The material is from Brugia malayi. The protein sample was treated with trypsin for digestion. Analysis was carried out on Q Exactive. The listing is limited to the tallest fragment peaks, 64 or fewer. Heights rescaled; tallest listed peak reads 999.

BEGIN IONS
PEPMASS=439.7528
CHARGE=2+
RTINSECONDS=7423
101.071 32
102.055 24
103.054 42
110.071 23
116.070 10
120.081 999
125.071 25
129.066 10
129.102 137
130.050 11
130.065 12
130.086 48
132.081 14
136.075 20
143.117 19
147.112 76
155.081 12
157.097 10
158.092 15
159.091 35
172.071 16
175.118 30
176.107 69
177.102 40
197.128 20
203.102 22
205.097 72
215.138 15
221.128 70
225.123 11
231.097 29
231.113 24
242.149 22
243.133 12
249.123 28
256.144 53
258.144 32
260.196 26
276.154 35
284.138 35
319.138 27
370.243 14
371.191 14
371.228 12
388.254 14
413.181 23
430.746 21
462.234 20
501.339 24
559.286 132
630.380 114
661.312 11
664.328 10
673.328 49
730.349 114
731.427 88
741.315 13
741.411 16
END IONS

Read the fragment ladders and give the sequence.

The neutral mass of the precursor (m/z 439.7528, 2+) is 877.491 Da.

From a start of water plus a proton (19.018), the y ions read from the C-terminal end:
y1 147.112: +128.094 = K
y2 260.196: +113.084 = L/I
y3 388.254: +128.058 = Q
y4 501.339: +113.085 = L/I
y5 630.380: +129.041 = E
y6 731.427: +101.047 = T
Going from the last y ion to the whole peptide (MH+): 147.07 = F

Sequence matched: FTEIQLK (theoretical mass 877.491 Da). The masses do not tell L from I, so that choice is not read from the ladders.

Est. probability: 0.99
Ions assigned: 120.081 = imm F, 129.102 = y1-H2O, 630.380 = y5, 731.427 = y6, 147.112 = y1, 221.128 = a2, 130.086 = y1-NH3, 101.071 = imm Q, 231.097 = internal TE, 249.123 = b2, 260.196 = y2, 501.339 = y4, 102.055 = imm E, 231.113 = b2-H2O, 203.102 = internal TE-CO, 242.149 = internal IQ, 430.746 = precursor-H2O 2+, 215.138 = internal EI-CO, 370.243 = y3-H2O, 371.191 = internal EIQ, 388.254 = y3, 371.228 = y3-NH3, 243.133 = internal EI, 225.123 = internal EI-H2O
Another precursor seems to contribute: FGNPWEK (2+), giving 205.097 = b2, 276.154 = y2, 319.138 = b3, 462.234 = y3, 559.286 = y4, 673.328 = y5, 730.349 = y6